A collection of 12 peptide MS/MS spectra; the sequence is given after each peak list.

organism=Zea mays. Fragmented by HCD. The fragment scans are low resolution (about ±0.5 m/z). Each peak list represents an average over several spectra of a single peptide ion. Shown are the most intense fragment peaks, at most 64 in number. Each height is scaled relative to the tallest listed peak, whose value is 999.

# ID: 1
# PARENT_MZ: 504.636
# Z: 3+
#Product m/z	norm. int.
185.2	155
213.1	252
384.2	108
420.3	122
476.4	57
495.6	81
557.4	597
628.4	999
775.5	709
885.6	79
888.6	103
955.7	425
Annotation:
  557.4 y5
  628.4 y6 +A
  775.5 y7 +F
  888.6 y8 +L
  955.7 b9
Shortlist:
1) SLKPVVLFAIPDGR - strong, 90%
Modifications: none

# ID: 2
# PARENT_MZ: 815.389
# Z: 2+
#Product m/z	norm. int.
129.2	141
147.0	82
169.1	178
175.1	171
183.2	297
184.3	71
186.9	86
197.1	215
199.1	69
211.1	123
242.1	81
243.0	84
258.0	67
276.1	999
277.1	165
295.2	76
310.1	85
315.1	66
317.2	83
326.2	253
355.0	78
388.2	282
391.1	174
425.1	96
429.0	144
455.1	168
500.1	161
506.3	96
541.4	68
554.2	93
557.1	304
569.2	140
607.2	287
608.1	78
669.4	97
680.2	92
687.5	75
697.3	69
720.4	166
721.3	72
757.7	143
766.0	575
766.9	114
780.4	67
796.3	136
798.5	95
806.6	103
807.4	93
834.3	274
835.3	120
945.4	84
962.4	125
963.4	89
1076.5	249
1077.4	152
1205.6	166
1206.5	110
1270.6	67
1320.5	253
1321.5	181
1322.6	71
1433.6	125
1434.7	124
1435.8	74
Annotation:
  175.1 y1 +R
  276.1 y2 +T
  391.1 y3 +D
  506.3 y4 +D
  607.2 y5 +T
  720.4 y6 +I
  834.3 y7 +N
  962.4 y8 +Q
  1076.5 y9 +N
  1205.6 y10 +E
  1320.5 y11 +D
  1433.6 y12 +L
  766.0 y13^2+ +P
  197.1 b2 +VP
  310.1 b3 +L
  425.1 b4 +D
  554.2 b5 +E
  796.3 b7 +NQ
  258.0 y2-18
  945.4 y8-17
  169.1 a2
  806.6 precursor-18^2+
  608.1 y5 isotope
  721.3 y6 isotope
  835.3 y7 isotope
  963.4 y8 isotope
  1077.4 y9 isotope
  1206.5 y10 isotope
  1321.5 y11 isotope
  1434.7 y12 isotope
Shortlist:
1) VPLDENQNITDDTR - very strong, 99%
Modifications: none

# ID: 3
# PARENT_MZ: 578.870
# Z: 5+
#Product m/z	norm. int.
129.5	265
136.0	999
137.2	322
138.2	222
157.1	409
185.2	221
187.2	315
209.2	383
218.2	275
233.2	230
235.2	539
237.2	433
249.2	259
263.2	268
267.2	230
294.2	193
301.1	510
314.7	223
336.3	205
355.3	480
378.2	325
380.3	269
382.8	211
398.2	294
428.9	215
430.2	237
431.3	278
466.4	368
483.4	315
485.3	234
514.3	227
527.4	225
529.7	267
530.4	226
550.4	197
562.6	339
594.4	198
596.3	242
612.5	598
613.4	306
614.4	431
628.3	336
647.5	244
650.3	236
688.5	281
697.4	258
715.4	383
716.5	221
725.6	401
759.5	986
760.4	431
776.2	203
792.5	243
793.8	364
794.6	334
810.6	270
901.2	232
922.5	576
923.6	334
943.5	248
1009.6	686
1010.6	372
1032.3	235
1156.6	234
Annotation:
  218.2 y2 +AK
  355.3 y3 +H
  483.4 y4 +Q
  612.5 y5 +E
  759.5 y6 +F
  380.3 y6^2+
  922.5 y7 +Y
  1009.6 y8 +S
  1156.6 y9 +F
  647.5 y10^2+ +H
  725.6 y12^2+ +VG
  793.8 y13^2+ +H
  529.7 y13^3+
  901.2 y15^2+ +DV
  650.3 y16^3+ +F
  1032.3 y17^2+ +D
  688.5 y17^3+
  185.2 b2 +SP
  485.3 b4 +YH
  614.4 b5 +E
  715.4 b6 +T
  943.5 b8 +ID
  628.3 b16^3+
  594.4 y5-18
  596.3 b5-18
  697.4 b6-18
  810.6 b7-18
  157.1 a2
  613.4 y5 isotope
  716.5 b6 isotope
  760.4 y6 isotope
  923.6 y7 isotope
  1010.6 y8 isotope
Shortlist:
1) SPYHETIDFDVHVGHFSYFEQHAK - very strong, 99%
Modifications: none

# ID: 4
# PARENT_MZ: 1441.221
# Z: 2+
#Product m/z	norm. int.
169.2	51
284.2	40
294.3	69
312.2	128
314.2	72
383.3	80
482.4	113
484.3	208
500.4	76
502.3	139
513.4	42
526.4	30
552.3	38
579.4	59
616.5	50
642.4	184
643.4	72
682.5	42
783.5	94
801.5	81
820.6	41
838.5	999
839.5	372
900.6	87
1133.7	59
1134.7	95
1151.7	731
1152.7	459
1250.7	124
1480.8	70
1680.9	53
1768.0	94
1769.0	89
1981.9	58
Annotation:
  294.3 y2 +FK
  642.4 y5 +NSF
  838.5 y7 +PV
  1151.7 y10 +PTD
  1250.7 y11 +V
  1480.8 y13 +DD
  1680.9 y15 +SL
  1768.0 y16 +S
  1981.9 y18 +TI
  502.3 b5
  801.5 b8 +IEG
  900.6 b9 +V
  820.6 y7-18
  1133.7 y10-18
  383.3 b4-18
  484.3 b5-18
  783.5 b8-18
  643.4 y5 isotope
  839.5 y7 isotope
  1152.7 y10 isotope
  1769.0 y16 isotope
Shortlist:
1) TAIDTIEGVTISSLDDVPTDPVNSFFK - strong, 90%
Modifications: none

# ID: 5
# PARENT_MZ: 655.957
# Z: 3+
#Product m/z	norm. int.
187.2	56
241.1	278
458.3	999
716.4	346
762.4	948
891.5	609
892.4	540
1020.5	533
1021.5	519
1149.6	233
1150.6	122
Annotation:
  458.3 y4
  716.4 y6 +EE
  762.4 b6
  891.5 b7 +E
  1020.5 b8 +E
  1149.6 b9 +E
  1150.6 b9 isotope
Shortlist:
1) RLFDDDEEETEEPDVK - strong, 90%
Modifications: none

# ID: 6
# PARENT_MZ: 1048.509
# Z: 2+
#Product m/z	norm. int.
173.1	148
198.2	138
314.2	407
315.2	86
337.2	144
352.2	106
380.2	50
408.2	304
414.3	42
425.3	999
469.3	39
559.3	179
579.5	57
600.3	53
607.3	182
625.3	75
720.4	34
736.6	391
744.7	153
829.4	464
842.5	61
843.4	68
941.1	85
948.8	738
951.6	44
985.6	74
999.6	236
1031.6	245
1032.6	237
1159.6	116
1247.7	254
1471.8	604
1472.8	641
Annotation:
  559.3 y4
  829.4 y7 +AQA
  1031.6 y9 +SD
  1159.6 y10 +Q
  1471.8 y13 +PQS
  736.6 y13^2+
  948.8 y17^2+
  625.3 b6
  414.3 y3-17
  408.2 b4-18
  607.3 b6-18
  173.1 a2
  469.3 a5
  1472.8 y13 isotope
Shortlist:
1) SLPQAQPQSQSDAQAQQQR - strong, 90%
Modifications: none

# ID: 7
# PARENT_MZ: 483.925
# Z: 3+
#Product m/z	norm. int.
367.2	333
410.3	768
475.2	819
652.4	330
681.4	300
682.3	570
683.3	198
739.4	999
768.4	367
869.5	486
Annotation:
  681.4 y6
  768.4 y7 +S
  869.5 y8 +T
  652.4 b13^2+
  682.3 b7 or y13^2+
Shortlist:
1) SATSSM[Oxidation]TSVPKPLK - strong, 90%
Modifications: oxidation on M6

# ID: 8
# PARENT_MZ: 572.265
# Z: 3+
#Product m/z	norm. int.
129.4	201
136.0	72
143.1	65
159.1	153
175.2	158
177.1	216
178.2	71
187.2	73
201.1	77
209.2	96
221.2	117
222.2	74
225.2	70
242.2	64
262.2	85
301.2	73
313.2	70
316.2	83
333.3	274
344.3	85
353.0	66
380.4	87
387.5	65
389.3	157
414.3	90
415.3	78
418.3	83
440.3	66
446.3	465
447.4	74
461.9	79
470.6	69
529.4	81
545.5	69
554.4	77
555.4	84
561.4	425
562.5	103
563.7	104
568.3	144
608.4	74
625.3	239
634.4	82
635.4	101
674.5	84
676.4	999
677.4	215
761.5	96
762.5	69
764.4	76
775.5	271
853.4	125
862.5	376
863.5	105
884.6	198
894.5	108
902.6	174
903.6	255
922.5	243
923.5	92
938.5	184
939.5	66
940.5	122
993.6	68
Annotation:
  175.2 y1 +R
  262.2 y2 +S
  333.3 y3 +A
  446.3 y4 +I
  561.4 y5 +D
  676.4 y6 +D
  775.5 y7 +V
  862.5 y8 +S
  993.6 y9 +M
  440.3 b4
  568.3 b5 +Q
  625.3 b6 +G
  313.2 b6^2+
  853.4 b8 +PM
  940.5 b9 +S
  635.4 b12^2+ +VDD
  316.2 y3-17
  608.4 b6-17
  418.3 b8-18^2+
  922.5 b9-18
  461.9 b9-18^2+
  447.4 y4 isotope
  562.5 y5 isotope
  677.4 y6 isotope
  863.5 y8 isotope
  923.5 b9-18 isotope
Shortlist:
1) STNHQGPMSVDDIASR - very strong, 99%
Modifications: none

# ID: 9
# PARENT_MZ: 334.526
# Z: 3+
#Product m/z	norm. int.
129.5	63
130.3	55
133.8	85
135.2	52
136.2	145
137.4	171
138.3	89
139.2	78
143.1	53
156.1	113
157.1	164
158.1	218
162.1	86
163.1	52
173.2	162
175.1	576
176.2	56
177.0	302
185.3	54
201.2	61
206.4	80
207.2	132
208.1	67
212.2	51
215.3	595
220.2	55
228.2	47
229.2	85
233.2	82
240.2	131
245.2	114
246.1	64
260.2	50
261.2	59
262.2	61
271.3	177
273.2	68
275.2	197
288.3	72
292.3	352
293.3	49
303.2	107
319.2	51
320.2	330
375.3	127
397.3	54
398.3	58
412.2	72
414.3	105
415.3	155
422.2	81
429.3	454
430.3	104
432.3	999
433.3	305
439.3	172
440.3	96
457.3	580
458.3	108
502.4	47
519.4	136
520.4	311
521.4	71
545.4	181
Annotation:
  175.1 y1 +R
  288.3 y2 +I
  375.3 y3 +S
  432.3 y4 +G
  545.4 y5 +I
  320.2 b2 +RY
  457.3 b3 +H
  229.2 b3^2+
  157.1 y1-18
  158.1 y1-17
  303.2 b2-17
  439.3 b3-18
  292.3 a2
  429.3 a3
  136.2 immonium Y
  433.3 y4 isotope
  458.3 b3 isotope
Shortlist:
1) RYHIGSIR - very strong, 99%
Modifications: none

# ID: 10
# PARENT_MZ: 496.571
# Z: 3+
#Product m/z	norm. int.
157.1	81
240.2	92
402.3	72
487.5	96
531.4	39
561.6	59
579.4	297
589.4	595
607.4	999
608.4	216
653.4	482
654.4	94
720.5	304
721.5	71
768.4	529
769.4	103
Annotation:
  240.2 y5^2+
  653.4 y7 +SS
  768.4 y8 +D
  607.4 b5
  720.5 b6 +L
  589.4 b5-18
  579.4 a5
  608.4 b5 isotope
  654.4 y7 isotope
  721.5 b6 isotope
  769.4 y8 isotope
Shortlist:
1) SREFSLDSSTSSGK - strong, 90%
Modifications: none

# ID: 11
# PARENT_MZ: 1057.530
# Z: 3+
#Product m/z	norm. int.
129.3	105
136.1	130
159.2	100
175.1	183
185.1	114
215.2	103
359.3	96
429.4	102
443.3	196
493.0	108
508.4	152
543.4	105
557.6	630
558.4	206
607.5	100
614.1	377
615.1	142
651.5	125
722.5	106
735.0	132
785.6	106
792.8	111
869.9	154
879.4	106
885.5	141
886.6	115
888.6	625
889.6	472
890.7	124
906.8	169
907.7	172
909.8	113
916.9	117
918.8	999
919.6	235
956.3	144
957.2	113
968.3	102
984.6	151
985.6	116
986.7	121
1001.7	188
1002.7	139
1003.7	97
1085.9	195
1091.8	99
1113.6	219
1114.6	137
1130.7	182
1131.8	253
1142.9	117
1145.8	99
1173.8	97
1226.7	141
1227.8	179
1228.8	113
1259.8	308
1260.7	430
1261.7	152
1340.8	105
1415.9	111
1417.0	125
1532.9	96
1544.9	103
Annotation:
  175.1 y1 +R
  508.4 y4 +YVA
  607.5 y5 +V
  888.6 y8 +PAL
  1001.7 y9 +I
  1130.7 y10 +E
  1259.8 y11 +E
  1415.9 y13 +GV
  916.9 y17^2+
  1260.7 y23^2+
  651.5 b5
  722.5 b6 +A
  885.5 b7 +Y
  443.3 b7^2+
  493.0 b8^2+ +V
  1113.6 b9 +E
  557.6 b9^2+
  1226.7 b10 +I
  614.1 b10^2+
  735.0 b12^2+ +IE
  785.6 y15-18^2+
  129.3 a1
  984.6 b8 or y9-17
  1085.9 b19^2+ or y20-17^2+
  136.1 immonium Y
  1002.7 y9 isotope
  1114.6 b9 isotope
Shortlist:
1) RQNHDAYVEIIEDGDGVEEIPALVYVAR - very strong, 99%
Modifications: none

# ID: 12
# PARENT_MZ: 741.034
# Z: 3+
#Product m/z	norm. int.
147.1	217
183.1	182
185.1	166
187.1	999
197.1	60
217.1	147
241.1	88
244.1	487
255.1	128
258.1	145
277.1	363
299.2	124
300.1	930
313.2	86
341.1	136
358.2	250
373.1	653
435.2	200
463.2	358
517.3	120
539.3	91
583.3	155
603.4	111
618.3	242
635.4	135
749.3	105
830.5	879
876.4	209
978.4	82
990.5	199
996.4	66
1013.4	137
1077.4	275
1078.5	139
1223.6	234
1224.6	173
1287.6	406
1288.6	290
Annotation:
  147.1 y1 +K
  244.1 y2 +P
  358.2 y3 +N
  618.3 y5 +IM[Oxidation]
  876.4 y7 +EE
  990.5 y8 +N
  1077.4 y9 +S
  539.3 y9^2+
  1287.6 y11 +PL
  830.5 y15^2+
  187.1 b2 +SV
  300.1 b3 +L
  463.2 b4 +Y
  341.1 y3-17
  635.4 y11-18^2+
  1013.4 b10-18
  435.2 a4
  1078.5 y9 isotope
  1288.6 y11 isotope
Shortlist:
1) SVLYVPGM[Oxidation]APLSNEEIM[Oxidation]NPK - very strong, 99%
Modifications: oxidation on M8 and oxidation on M17